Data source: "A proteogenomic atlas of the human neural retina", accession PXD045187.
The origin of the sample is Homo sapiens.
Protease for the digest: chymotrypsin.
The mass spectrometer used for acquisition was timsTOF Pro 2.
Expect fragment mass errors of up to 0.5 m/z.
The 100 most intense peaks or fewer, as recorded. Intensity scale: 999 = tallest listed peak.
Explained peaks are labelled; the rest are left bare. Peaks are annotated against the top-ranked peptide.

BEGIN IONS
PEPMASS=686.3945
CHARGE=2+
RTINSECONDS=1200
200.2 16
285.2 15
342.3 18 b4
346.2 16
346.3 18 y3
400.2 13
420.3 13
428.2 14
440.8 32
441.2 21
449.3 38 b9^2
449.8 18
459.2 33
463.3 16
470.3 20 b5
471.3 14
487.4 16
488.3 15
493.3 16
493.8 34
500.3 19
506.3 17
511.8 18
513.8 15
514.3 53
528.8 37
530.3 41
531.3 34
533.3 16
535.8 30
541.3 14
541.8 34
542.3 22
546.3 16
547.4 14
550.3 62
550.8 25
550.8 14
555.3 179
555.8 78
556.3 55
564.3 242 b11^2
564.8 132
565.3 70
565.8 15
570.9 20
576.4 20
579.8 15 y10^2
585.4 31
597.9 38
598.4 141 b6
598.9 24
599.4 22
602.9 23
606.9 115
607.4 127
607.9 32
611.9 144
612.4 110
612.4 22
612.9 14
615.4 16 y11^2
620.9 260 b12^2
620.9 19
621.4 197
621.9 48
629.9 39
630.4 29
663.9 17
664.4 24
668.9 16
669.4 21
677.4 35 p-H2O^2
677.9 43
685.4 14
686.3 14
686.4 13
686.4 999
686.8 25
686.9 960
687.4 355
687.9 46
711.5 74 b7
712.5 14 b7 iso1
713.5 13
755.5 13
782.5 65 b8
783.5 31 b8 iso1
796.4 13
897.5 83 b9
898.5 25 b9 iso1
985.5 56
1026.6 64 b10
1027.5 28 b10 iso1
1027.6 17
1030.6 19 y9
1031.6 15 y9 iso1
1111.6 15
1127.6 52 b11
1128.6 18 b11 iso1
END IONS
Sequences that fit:
1. AAAKKQLADETLL: 99%
Modifications: none
Calculated mass: 1370.7769 Da
Error: -1.8 ppm
Backbone bonds with an ion: 11 of 12
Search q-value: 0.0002
From protein: Lamin-B1 (LMNB1, P20700)
Position in protein: 178-190
Organism: Homo sapiens
Precursor neutral mass: 1370.774 Da
Order taken from the database: none